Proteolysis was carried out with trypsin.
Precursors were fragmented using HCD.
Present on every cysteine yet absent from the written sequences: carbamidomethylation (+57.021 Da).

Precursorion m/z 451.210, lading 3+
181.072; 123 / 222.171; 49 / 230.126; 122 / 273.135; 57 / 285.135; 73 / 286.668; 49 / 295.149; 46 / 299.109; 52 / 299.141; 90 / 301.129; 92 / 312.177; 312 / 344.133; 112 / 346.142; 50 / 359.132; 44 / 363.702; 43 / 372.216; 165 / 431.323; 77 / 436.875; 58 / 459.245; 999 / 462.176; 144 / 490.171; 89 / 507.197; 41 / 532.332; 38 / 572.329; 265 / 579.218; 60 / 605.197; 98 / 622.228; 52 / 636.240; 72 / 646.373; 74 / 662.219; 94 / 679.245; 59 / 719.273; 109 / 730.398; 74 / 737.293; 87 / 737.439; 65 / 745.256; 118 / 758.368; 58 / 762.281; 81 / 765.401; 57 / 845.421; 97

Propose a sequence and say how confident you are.
(carb)-HYYDGTIFHR
Confidence: almost certain

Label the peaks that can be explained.
m/z 312.177: y(2)
m/z 459.245: y(3)
m/z 230.126: y(3)^2
m/z 572.329: y(4)
m/z 286.668: y(4)^2
m/z 730.398: y(6)
m/z 845.421: y(7)
m/z 181.072: b(1)
m/z 344.133: b(2)
m/z 507.197: b(3)
m/z 622.228: b(4)
m/z 679.245: b(5)
m/z 295.149: y(2)-17
m/z 762.281: b(6)-18
m/z 285.135: FH internal

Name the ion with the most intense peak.
It is y(3) at m/z 459.245: the last 3 residues (FHR), charge 1+.

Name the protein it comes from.
RING-type E3 ubiquitin-protein ligase PPIL2 (PPIL2, Q13356), residues 314 to 323.

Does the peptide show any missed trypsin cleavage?
No missed cleavages.

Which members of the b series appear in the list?
b1, b2, b3, b4 and b5.